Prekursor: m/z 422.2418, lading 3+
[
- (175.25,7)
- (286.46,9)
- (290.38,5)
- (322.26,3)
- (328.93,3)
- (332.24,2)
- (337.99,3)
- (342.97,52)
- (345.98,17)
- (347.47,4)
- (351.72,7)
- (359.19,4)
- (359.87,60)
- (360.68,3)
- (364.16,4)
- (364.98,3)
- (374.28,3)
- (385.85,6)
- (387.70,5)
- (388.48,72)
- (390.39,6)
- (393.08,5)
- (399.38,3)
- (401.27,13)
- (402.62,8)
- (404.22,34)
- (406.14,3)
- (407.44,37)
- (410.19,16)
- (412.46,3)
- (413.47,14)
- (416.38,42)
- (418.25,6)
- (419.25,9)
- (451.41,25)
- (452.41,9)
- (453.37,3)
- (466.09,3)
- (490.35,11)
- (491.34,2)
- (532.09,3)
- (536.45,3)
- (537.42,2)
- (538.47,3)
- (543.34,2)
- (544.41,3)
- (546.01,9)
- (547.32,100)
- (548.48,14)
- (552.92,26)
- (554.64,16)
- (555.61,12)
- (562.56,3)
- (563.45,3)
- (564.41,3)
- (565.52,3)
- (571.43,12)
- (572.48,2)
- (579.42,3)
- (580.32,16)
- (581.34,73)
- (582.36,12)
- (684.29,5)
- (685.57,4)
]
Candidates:
#1 [+304.2071]-LYHGAPFR 99%
Calculated monoisotopic mass: 1263.7049 Da | Share of listed intensity explained: 57% | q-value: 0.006 | Protein match: Guanidino acid hydrolase, mitochondrial (AGMAT, Q9BSE5) | Residues: 199-206 | Organism: Homo sapiens | Stretches of unproven order: none
Fragment assignments:
m/z 175.25: y1
m/z 322.26: y2
m/z 419.25: y3
m/z 490.35: y4
m/z 547.32: y5
m/z 684.29: y6
m/z 342.97: y6^2
m/z 418.25: b1
m/z 581.34: b2
m/z 359.87: b3^2
m/z 388.48: b4^2
m/z 546.01: b7^2
m/z 401.27: y3-H2O
m/z 416.38: p-H2O^3
m/z 491.34: y4+i
m/z 548.48: y5+i
m/z 582.36: b2+i

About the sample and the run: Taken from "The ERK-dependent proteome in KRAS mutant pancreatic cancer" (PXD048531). Species sampled: Homo sapiens. Urea lysis, reduction/alkylation, LysC/trypsin digestion, TMTpro 16-plex labelling, high-pH RP fractionation (24 proteome fractions; Fe-NTA then TiO2 phosphoenrichment), nanoLC C18 120 min on Orbitrap Fusion Lumos, SPS-MS3 for proteome, HCD MS2 for phosphoproteome. The digest was prepared with trypsin. Spectra were acquired by CID fragmentation; the instrument was Orbitrap Fusion Lumos. Expect fragment mass errors of up to 0.5 m/z.